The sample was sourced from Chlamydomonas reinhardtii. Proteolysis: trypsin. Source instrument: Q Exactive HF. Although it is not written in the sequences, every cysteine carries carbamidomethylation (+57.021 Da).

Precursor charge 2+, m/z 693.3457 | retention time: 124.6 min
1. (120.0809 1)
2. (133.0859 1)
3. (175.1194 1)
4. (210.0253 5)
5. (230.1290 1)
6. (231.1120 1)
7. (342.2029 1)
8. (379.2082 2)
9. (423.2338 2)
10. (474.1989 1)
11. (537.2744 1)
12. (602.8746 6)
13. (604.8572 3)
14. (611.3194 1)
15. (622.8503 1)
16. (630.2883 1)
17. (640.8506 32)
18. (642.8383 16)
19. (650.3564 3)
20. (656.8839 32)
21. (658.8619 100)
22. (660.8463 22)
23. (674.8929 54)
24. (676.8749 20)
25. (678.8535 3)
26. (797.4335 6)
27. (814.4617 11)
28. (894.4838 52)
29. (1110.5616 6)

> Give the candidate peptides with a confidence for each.
QFTDPFLNTFR
Chance of being right: 0.99

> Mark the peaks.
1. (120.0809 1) imm. F
2. (133.0859 1) unknown
3. (175.1194 1) y(1)
4. (210.0253 5) unknown
5. (230.1290 1) unknown
6. (231.1120 1) unknown
7. (342.2029 1) unknown
8. (379.2082 2) unknown
9. (423.2338 2) y(3)
10. (474.1989 1) b(4)-H2O
11. (537.2744 1) y(4)
12. (602.8746 6) unknown
13. (604.8572 3) unknown
14. (611.3194 1) unknown
15. (622.8503 1) unknown
16. (630.2883 1) unknown
17. (640.8506 32) unknown
18. (642.8383 16) unknown
19. (650.3564 3) y(5)
20. (656.8839 32) unknown
21. (658.8619 100) unknown
22. (660.8463 22) unknown
23. (674.8929 54) unknown
24. (676.8749 20) unknown
25. (678.8535 3) unknown
26. (797.4335 6) y(6)
27. (814.4617 11) unknown
28. (894.4838 52) y(7)
29. (1110.5616 6) y(9)

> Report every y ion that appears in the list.
y1, y3, y4, y5, y6, y7 and y9.

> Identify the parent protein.
Fanciful K+ uptake-b family transporter (CHLRE_16g684300v5, A0A2K3CUV3), residues 129 to 139.